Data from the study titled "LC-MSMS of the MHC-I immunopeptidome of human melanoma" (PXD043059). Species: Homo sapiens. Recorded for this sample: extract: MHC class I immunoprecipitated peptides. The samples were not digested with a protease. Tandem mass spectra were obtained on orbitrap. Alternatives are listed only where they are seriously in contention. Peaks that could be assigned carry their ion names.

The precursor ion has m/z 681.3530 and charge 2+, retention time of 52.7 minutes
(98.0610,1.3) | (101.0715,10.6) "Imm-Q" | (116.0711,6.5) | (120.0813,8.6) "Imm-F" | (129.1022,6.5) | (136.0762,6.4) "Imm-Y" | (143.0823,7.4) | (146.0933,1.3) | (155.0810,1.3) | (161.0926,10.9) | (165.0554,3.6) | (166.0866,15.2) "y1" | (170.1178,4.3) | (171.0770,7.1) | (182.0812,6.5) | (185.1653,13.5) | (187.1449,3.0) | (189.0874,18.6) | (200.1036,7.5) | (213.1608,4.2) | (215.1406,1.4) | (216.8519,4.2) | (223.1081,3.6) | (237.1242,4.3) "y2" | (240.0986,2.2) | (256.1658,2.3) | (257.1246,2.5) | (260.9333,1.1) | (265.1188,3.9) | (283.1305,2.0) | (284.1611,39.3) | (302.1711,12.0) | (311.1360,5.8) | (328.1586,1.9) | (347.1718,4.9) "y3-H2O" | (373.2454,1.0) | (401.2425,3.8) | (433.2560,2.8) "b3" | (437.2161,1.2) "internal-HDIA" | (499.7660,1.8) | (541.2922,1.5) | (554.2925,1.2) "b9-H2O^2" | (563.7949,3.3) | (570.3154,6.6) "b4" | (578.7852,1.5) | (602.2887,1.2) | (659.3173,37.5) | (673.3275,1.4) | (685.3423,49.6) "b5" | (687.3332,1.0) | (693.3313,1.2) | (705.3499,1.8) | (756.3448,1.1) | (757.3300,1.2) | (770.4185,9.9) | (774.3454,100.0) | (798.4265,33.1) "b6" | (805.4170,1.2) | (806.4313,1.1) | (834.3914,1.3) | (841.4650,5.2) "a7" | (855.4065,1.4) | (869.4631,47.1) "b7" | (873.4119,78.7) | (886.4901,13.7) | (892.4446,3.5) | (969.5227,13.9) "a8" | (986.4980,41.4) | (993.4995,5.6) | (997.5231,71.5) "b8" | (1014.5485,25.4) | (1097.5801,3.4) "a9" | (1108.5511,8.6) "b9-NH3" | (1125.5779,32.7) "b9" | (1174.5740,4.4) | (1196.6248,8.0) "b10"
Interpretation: RLYHDIAQQAF
Probability: 99%
Competing matches: -
Modifications: none
Matched intensity: 39%
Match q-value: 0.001
Precursor neutral mass: 1360.691 Da
Order not fixed by the main ion series: R1-Y3